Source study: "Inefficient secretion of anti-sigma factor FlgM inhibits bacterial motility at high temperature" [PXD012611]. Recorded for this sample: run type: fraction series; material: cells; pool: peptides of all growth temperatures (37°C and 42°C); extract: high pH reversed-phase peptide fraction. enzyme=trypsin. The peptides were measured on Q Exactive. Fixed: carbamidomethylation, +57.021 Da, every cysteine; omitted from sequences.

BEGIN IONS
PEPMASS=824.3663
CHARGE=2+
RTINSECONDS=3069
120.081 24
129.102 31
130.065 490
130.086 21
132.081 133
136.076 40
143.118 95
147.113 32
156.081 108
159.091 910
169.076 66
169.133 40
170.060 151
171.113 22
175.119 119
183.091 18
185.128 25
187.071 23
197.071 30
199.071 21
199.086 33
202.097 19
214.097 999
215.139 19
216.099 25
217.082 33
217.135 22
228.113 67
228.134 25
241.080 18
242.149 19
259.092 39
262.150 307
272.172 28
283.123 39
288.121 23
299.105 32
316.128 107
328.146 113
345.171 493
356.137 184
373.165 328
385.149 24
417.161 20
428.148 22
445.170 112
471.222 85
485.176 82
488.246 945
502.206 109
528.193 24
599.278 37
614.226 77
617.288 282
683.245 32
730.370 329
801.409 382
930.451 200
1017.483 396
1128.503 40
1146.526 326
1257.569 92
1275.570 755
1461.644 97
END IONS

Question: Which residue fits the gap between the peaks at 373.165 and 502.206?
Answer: It works out to 129.041, which fits glutamate (E) (residue mass 129.043).

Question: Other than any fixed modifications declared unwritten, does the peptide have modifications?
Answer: No, none to report.

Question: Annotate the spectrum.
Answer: y1 +R at 175.12 | y2 +S at 262.15 | y4 +PE at 488.25 | y5 +E at 617.29 | y6 +L at 730.37 | y7 +A at 801.41 | y8 +E at 930.45 | y9 +S at 1017.48 | y10 +E at 1146.53 | y11 +E at 1275.57 | y12 +W at 1461.64 | b2 +WW at 373.17 | b3 +E at 502.21 | y4-NH3 at 471.22 | y5-H2O at 599.28 | a2 at 345.17 | internal AL at 185.13 | internal ES-H2O at 199.07 | internal ES at 217.08 | internal EE-H2O at 241.08 | internal EE at 259.09 | internal SEA at 288.12 | internal WE at 316.13 | internal ESEA at 417.16 | internal WEE at 445.17 | immonium W at 159.09

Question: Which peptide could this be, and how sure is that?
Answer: WWEESEALEPESR, near certain, 99%

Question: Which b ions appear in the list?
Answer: b2 and b3.

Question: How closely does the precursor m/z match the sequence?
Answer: From the calculated m/z, 824.3679, an error of -2.0 ppm follows.

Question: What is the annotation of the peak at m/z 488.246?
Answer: The peak at m/z 488.246 belongs to y4, i.e. the last 4 residues (PESR), charge 1+.

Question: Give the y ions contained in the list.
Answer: y1, y2, y4, y5, y6, y7, y8, y9, y10, y11 and y12.